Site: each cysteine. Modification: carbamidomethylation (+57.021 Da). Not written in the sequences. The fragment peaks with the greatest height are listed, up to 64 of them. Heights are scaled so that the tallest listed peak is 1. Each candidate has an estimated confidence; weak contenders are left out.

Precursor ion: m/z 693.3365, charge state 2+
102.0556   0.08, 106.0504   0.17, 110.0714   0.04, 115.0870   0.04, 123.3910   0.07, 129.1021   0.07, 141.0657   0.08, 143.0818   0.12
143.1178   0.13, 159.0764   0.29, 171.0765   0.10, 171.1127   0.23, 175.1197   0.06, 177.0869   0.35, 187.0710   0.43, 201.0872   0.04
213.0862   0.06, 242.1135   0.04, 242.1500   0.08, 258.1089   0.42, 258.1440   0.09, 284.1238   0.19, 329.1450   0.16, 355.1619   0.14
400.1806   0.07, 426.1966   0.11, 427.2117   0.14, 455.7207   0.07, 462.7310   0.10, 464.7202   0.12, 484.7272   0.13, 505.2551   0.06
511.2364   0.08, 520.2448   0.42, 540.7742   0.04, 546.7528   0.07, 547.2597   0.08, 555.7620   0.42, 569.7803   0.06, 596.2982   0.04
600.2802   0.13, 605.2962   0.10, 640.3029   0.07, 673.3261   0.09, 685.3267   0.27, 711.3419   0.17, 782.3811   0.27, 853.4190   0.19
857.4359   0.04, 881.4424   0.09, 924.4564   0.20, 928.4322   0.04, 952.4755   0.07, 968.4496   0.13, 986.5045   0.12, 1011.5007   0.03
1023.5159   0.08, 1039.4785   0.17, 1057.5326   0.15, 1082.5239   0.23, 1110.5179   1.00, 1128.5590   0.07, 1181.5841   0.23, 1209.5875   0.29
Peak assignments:
  102.0556 immonium E
  106.0504 y(1)
  115.0870 AA-CO internal
  143.0818 AA internal
  143.1178 AV-CO internal
  159.0764 a(2)
  171.1127 AV internal
  177.0869 y(2)
  187.0710 b(2)
  201.0872 EA internal
  242.1500 AAV internal
  258.1089 b(3)
  258.1440 y(3)-H2O
  284.1238 PGE internal
  329.1450 b(4)
  355.1619 PGEA internal
  400.1806 b(5)
  426.1966 PGEAA internal
  484.7272 b(10)(2+)
  511.2364 b(11)-H2O(2+)
  520.2448 b(11)(2+)
  546.7528 b(12)-H2O(2+)
  547.2597 b(12)-H2O(2+) isotope
  555.7620 b(12)(2+)
  596.2982 b(13)-H2O(2+)
  605.2962 b(13)(2+)
  685.3267 b(7)
  782.3811 b(8)
  857.4359 y(9)
  968.4496 b(10)
  986.5045 y(10)
  1039.4785 b(11)
  1057.5326 y(11)
  1082.5239 a(12)
  1110.5179 b(12)
  1128.5590 y(12)
  1181.5841 y(13)-H2O
  1209.5875 b(13)
Candidate: GEAAAERPGEAAVAS (99%)
PTMs: none
Molecular formula: C56H92N18O23
Precursor mass error: +0.1 ppm
Intensity explained: 77%
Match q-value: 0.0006
Protein match: Myristoylated alanine-rich C-kinase substrate (MARCKS, P29966)
Location: 12-26
Protein's organism: Homo sapiens
Peptide ends: one end was not made by the enzyme
Order not shown by the fragments: G1-E2, G9-E10

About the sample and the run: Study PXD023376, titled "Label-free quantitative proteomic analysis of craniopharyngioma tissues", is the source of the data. The biological source of the sample is Homo sapiens. The proteins were cleaved with trypsin. Measured on Q Exactive Plus (HCD).